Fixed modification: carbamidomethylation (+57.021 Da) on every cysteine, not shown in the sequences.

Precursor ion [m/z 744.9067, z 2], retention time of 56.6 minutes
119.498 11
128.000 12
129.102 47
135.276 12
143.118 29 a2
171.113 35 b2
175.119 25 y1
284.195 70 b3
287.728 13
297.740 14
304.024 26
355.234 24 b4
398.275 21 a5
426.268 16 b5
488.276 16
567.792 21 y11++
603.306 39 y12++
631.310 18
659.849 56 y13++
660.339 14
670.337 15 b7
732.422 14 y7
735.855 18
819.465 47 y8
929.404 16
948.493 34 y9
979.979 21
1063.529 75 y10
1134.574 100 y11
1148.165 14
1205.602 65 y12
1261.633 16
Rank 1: GILAADESTGTIGKR
P(correct): 90%
Chemical formula: C62H109N19O23
Calculated mass: 1487.7944 Da
Precursor error: +3.0 ppm
Share of listed intensity explained: 72%
Bond coverage: 8 of 14
Precursor neutral mass: 1487.799 Da

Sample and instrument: The protein sample was treated with trypsin for digestion. Acquisition: HCD on Q Exactive HF.